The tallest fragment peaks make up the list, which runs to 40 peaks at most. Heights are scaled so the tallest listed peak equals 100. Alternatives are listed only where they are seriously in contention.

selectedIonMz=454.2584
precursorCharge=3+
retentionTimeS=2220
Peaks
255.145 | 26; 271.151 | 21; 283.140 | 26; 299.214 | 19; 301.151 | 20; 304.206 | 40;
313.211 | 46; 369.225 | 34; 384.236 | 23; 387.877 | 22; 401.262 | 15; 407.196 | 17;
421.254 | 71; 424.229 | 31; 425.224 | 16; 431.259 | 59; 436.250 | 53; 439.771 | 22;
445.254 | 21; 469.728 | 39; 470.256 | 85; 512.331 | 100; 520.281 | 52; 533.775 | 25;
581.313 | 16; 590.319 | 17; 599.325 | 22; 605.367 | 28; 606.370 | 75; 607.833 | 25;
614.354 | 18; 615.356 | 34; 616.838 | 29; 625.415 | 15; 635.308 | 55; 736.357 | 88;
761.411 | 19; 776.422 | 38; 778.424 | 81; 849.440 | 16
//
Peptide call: NRIKITDLMEK [confident, 99%]
Molecular formula: C58H105N17O18S
Monoisotopic mass: 1359.7544 Da
Backbone bonds with an ion: 8 of 10
Observed mass: 1359.753 Da
Order taken from the database: N1-R2, M9-E10
What each peak is: b2 (271.151), b5-H2O 2+ (304.206), b5 2+ (313.211), b3 (384.236), y3 (407.196), y7 2+ (425.224), b4 (512.331), y4 (520.281), b10-NH3 2+ (599.325), b10 2+ (607.833), y10-NH3 2+ (615.356), b5 (625.415), y5 (635.308), y6 (736.357), y7 (849.440)

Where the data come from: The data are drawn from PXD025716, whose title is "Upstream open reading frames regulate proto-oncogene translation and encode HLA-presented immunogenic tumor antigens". The specimen is from Homo sapiens. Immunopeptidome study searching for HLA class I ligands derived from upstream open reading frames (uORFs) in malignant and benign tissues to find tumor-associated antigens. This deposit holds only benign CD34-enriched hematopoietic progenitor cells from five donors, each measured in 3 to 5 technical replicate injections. No protease digestion was performed before the peptides were measured. The experiment used CID for fragmentation.